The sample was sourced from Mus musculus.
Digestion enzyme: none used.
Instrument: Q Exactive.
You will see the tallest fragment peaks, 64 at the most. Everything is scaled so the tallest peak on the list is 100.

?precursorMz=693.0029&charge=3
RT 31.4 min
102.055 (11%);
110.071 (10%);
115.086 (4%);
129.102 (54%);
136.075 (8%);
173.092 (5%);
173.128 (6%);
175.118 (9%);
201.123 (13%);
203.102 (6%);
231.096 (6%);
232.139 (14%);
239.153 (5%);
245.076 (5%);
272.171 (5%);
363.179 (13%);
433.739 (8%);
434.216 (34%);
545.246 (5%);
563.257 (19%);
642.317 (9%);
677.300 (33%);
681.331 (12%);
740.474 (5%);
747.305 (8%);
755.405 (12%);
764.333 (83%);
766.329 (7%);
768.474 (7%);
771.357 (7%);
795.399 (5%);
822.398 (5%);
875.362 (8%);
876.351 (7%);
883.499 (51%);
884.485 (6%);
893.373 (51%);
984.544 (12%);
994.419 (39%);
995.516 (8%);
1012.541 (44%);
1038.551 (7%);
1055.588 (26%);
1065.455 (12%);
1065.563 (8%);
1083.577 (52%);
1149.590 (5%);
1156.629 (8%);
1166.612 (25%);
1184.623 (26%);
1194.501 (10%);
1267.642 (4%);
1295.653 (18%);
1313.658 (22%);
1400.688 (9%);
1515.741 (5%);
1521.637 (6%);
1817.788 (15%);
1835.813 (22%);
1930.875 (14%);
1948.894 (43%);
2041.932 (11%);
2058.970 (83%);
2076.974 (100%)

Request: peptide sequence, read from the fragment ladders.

Precursor m/z 693.0029 at 3+ works out to 2075.987 Da neutral mass.

y ladder from the C-terminus, baseline water + proton = 19.018:
y1 175.118: +156.100 = R
y2 232.139: +57.021 = G
y3 363.179: +131.040 = M
y4 434.216: +71.037 = A
y5 563.257: +129.041 = E
y6 677.300: +114.043 = N
y7 764.333: +87.033 = S
y8 893.373: +129.040 = E
y9 994.419: +101.046 = T
y10 1065.455: +71.036 = A
y11 1194.501: +129.046 = E
y? 1835.813: +641.312 = residues left unassigned
y? 1948.894: +113.081 = L/I
Taking the last y ion from MH+ leaves 128.10 = K

b ladder, starting at 1.007 for a proton, read from the N-terminus:
b? 768.474: +767.467 = residues left unassigned
b? 883.499: +115.025 = D
b? 1012.541: +129.042 = E
b? 1083.577: +71.036 = A
b? 1184.623: +101.046 = T
b? 1313.658: +129.035 = E
b? 1400.688: +87.030 = S

From b 768.474, y 1835.813 and the neutral mass: 526.29 = residues left unassigned

Together the steps give KL{526.29}DEATESNEAMGR, with each open stretch written as its mass. Mass does not tell L from I, so L stands for either.

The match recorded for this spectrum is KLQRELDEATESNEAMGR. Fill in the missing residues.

526.29: QREL, 526.286 by calculation
The peptide's calculated mass is 2075.991 Da.

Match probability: 0.99
Peaks accounted for: 175.118 is y1; 232.139 is y2; 363.179 is y3; 434.216 is y4; 563.257 is y5; 677.300 is y6; 764.333 is y7; 893.373 is y8; 994.419 is y9; 1065.455 is y10; 1194.501 is y11; 1835.813 is y16; 1948.894 is y17; 768.474 is b6; 883.499 is b7; 1012.541 is b8; 1083.577 is b9; 1184.623 is b10; 1313.658 is b11; 1400.688 is b12; 822.398 is b14++; 545.246 is y5-H2O; 747.305 is y7-NH3; 875.362 is y8-H2O; 876.351 is y8-NH3; 1817.788 is y16-H2O; 1930.875 is y17-H2O; 433.739 is b7-NH3++; 995.516 is b8-NH3; 1065.563 is b9-H2O; 1166.612 is b10-H2O; 1295.653 is b11-H2O; 740.474 is a6; 984.544 is a8; 1156.629 is a10; 173.092 is AT internal; 203.102 is TE-CO internal; 231.096 is TE internal; 245.076 is DE internal; 102.055 is E immonium